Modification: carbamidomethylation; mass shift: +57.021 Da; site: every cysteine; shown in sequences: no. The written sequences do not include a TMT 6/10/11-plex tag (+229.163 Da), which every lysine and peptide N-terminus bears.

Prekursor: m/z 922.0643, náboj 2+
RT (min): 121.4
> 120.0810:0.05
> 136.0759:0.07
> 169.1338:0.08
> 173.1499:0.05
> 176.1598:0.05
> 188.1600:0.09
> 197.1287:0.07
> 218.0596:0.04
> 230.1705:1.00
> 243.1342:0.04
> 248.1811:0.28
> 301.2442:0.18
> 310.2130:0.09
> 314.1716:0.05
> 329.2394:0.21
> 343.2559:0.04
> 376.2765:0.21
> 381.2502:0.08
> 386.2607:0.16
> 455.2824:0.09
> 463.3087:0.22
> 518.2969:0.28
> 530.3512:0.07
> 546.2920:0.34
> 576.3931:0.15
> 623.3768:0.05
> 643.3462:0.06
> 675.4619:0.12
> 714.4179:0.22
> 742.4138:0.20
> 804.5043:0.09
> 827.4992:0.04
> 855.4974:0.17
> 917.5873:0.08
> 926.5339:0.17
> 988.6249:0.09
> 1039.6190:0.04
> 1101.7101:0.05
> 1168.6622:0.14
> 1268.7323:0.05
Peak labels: [(169.1338, "int. PV-CO"), (197.1287, "int. PV"), (218.0596, "int. GC"), (230.1705, "cleaved tag"), (243.1342, "int. LE"), (301.2442, "a1"), (310.2130, "int. PVL"), (314.1716, "int. ALE"), (329.2394, "b1"), (376.2765, "y1"), (381.2502, "int. PVLA"), (386.2607, "b2"), (463.3087, "y2"), (518.2969, "a3"), (546.2920, "b3"), (576.3931, "y3"), (623.3768, "int. PVLALE"), (643.3462, "b4"), (675.4619, "y4"), (714.4179, "a5"), (742.4138, "b5"), (804.5043, "y5"), (827.4992, "a6"), (855.4974, "b6"), (917.5873, "y6"), (926.5339, "b7"), (988.6249, "y7"), (1039.6190, "b8"), (1101.7101, "y8"), (1168.6622, "b9")]
Best hit: VGCPVLALEVLSK, secure
Elemental formula: C78[13C]8H149N17[15N]2O22S
Calculated monoisotopic mass: 1842.1054 Da
Cleavages seen: 12 of 12
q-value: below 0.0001
Protein's organism: Mus musculus
Residues the ladder does not order: none

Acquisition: The specimen is from Mus musculus. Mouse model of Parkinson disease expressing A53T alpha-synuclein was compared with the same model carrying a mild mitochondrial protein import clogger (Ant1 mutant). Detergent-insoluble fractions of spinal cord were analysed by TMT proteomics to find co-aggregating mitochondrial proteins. Sample conditions: material: spinal cord, Triton X-100 insoluble fraction; extract: 0.5% Triton X-100 insoluble fraction. Digest: trypsin. Instrument used: Orbitrap Fusion Lumos.